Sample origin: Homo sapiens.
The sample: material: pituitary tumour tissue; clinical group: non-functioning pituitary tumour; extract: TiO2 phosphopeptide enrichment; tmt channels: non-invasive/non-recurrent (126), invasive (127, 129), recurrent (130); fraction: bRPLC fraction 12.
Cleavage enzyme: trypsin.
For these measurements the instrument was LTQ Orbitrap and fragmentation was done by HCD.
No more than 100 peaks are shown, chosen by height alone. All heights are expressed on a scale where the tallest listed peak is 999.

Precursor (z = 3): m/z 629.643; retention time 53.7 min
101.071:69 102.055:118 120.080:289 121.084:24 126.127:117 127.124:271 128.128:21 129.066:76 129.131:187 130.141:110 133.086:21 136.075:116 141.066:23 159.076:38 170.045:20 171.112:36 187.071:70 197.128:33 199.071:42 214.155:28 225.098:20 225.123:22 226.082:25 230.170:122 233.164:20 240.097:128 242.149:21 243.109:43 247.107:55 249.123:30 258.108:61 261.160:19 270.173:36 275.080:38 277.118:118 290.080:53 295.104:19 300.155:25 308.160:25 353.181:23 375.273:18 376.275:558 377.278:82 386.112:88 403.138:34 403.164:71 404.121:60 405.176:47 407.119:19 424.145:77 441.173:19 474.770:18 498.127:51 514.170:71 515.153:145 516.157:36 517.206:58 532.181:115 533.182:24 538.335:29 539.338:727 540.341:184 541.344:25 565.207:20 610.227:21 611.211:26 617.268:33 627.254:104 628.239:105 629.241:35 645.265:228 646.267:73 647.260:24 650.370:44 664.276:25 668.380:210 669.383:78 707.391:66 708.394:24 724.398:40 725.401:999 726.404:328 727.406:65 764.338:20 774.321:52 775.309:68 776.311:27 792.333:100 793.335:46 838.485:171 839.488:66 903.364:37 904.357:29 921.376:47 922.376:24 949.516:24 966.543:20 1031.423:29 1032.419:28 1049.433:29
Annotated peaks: 101.07 is a1, 102.06 is immonium E, 120.08 is immonium F, 121.08 is immonium F 13C, 126.13 is tag reporter, 127.12 is tag reporter, 128.13 is tag reporter, 129.13 is tag reporter, 130.14 is tag reporter, 136.08 is immonium Y, 159.08 is int. GE-CO, 171.11 is int. LG, 187.07 is int. GE, 214.16 is int. QL-CO, 225.10 is b2-H2O, 226.08 is b2-NH3, 230.17 is cleaved tag, 233.16 is int. LF-CO, 240.10 is int. EQ-H2O, 242.15 is int. QL, 243.11 is b2, 249.12 is int. FE-CO, 258.11 is int. EQ, 261.16 is int. LF, 270.17 is y2 2+, 275.08 is int. NC(+57.02), 277.12 is int. FE, 290.08 is int. C(+57.02)E, 300.16 is int. LGE, 376.28 is y1, 377.28 is y1 13C, 386.11 is b3-NH3, 403.14 is b3, 403.16 is int. C(+57.02)EL, 404.12 is int. NC(+57.02)E, 405.18 is int. FEQ, 474.77 is y6-H2O 2+, 514.17 is b4-H2O, 515.15 is b4-NH3, 516.16 is b4-NH3 13C, 517.21 is int. NC(+57.02)EL, 532.18 is b4, 533.18 is b4 13C, 539.34 is y2, 540.34 is y2 13C, 541.34 is y2 13C2, 617.27 is a5, 627.25 is b5-H2O, 645.27 is b5, 646.27 is b5 13C, 650.37 is y3-H2O, 668.38 is y3, 669.38 is y3 13C, 707.39 is y4-H2O, 708.39 is y4-H2O 13C, 725.40 is y4, 726.40 is y4 13C, 727.41 is y4 13C2, 764.34 is a6, 774.32 is b6-H2O, 775.31 is b6-NH3, 776.31 is b6-NH3 13C, 792.33 is b6, 793.34 is b6 13C, 838.49 is y5, 839.49 is y5 13C, 903.36 is b7-H2O, 921.38 is b7, 922.38 is b7 13C, 949.52 is y6-NH3, 966.54 is y6, 1031.42 is b8-H2O, 1032.42 is b8-H2O 13C, 1049.43 is b8
Peptide call: QNC(+57.02)ELFEQLGEYK(+229.16)
Probability correct: 0.99
Modifications: carbamidomethylation on C3 and a TMT 6/10/11-plex tag on K13; Monoisotopic mass: 1885.9083 Da; Share of listed intensity explained: 90%; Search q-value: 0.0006; Stretches of unproven order: Q1-N2